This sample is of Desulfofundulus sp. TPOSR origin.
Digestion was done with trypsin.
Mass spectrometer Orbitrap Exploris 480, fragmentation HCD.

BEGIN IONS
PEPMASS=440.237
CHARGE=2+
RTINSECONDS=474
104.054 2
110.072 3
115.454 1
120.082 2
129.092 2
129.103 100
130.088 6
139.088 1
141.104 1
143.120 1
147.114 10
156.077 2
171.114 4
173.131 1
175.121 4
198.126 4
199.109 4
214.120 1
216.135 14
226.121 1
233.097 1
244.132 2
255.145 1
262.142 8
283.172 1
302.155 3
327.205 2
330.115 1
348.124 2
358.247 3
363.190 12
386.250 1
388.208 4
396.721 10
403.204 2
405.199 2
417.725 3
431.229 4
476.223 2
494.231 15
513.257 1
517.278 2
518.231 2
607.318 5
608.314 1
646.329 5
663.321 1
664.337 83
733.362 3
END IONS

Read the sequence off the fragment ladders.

A neutral mass of 878.459 Da follows from the precursor at m/z 440.237 with charge 2+.

y series (read from the C-terminus; start 19.018, water plus a proton):
y1 147.114: +128.096 = K
y2 262.142: +115.028 = D
y3 363.190: +101.048 = T
y4 494.231: +131.041 = M
y5 607.318: +113.087 = L/I
y6 664.337: +57.019 = G
Last y ion to MH+: 215.13 = a gap that may be K + S (this step gives no order)

The b series is read from the N-terminus and starts from a proton (1.007):
b2 216.135: +215.128 = a gap that may be K + S (this step gives no order)
b? 517.278: +301.143 = a gap of unknown composition
b? 733.362: +216.084 = a gap that may be C + L/I, or D + T, or E + S (this step gives no order)
Gap from the last b ion to MH+ - H2O: 128.09 = K

Result: [215.128 Da]GLMTDK, incomplete where a mass is shown. Leu and Ile weigh the same, so both are written L.

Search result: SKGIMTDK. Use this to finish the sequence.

Gap 215.128 -> SK (215.127)
Total: 878.453 Da calculated, 878.459 Da from the precursor.

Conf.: 99%
Fragment matches: 104.054 = immonium M, 129.103 = y1-H2O, 130.088 = y1-NH3, 143.120 = internal GI-CO, 147.114 = y1, 171.114 = internal GI, 198.126 = b2-H2O, 199.109 = b2-NH3, 216.135 = b2, 233.097 = internal MT, 244.132 = y2-H2O, 255.145 = b3-H2O, 262.142 = y2, 302.155 = internal GIM, 330.115 = internal MTD-H2O, 348.124 = internal MTD, 363.190 = y3, 388.208 = y7-NH3 2+, 396.721 = y7 2+, 403.204 = internal GIMT, 431.229 = precursor-H2O 2+, 476.223 = y4-H2O, 494.231 = y4, 517.278 = b5, 607.318 = y5, 646.329 = y6-H2O, 664.337 = y6, 733.362 = b7